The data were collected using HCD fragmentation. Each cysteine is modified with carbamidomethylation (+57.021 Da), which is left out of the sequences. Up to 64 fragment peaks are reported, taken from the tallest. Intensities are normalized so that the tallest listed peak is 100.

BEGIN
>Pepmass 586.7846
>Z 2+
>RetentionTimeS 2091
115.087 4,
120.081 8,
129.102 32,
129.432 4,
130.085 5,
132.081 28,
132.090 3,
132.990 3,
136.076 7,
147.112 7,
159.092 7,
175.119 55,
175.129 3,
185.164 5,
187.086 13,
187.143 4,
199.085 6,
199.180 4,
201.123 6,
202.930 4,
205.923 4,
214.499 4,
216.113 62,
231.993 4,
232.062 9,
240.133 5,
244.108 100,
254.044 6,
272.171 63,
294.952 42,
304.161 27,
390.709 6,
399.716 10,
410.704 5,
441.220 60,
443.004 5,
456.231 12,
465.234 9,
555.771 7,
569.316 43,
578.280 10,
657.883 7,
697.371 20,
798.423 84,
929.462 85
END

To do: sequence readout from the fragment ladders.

The precursor ion at m/z 586.7846 carries charge 2+, so its neutral mass is 1171.555 Da.

Reading the y ions from the C-terminus, with water plus a proton (19.018) as the start:
y1 175.119: +156.101 = R
y2 304.161: +129.042 = E
y3 441.220: +137.059 = H
y4 569.316: +128.096 = K
y5 697.371: +128.055 = Q
y6 798.423: +101.052 = T
y7 929.462: +131.039 = M
The gap from the last y ion to the whole peptide (MH+) is 243.10, which corresponds to maybe D + Q, or E + N, or G + W; order not shown

From these steps alone: <243.10>MTQKHER.

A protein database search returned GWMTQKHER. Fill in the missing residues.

- GW: calculated 243.101, observed 243.10
Whole peptide: calculated 1171.556 Da, measured 1171.555.

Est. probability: 99%
Ion assignments:
m/z 244.108: b2
m/z 929.462: y7
m/z 798.423: y6
m/z 216.113: a2
m/z 441.220: y3
m/z 175.119: y1
m/z 569.316: y4
m/z 304.161: y2
m/z 697.371: y5
m/z 456.231: y7-H2O^2
m/z 399.716: y6^2
m/z 465.234: y7^2
m/z 159.092: imm(W)
m/z 390.709: y6-H2O^2